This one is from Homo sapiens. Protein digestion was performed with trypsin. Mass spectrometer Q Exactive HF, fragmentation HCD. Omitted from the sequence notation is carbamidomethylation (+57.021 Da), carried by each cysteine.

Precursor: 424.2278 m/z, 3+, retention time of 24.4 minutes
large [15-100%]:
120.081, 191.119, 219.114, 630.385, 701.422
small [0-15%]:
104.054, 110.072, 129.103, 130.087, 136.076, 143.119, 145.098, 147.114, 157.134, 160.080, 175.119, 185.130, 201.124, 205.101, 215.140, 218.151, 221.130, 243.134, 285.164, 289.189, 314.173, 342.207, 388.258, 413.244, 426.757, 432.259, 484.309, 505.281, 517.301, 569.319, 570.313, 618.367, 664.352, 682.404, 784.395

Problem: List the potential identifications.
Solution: MTADGILHTVGR, 0.99

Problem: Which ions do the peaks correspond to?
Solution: imm(M) (104.054), imm(H) (110.072), y1 (175.119), a2 (205.101), y5 2+ (285.164), y8 2+ (426.757), y4 (432.259), y5 (569.319), y11 2+ (570.313), y6 (682.404)

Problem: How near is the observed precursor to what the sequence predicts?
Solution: By calculation the m/z is 424.2239, which means an error of +9.1 ppm.

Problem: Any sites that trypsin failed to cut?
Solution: Missed sites: 0.

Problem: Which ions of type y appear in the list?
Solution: y1, y4, y5, y6, y8 and y11.

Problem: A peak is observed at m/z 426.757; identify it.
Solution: The peak at m/z 426.757 comes from y8 2+, that is, the last 8 residues (GILHTVGR), charge 2+.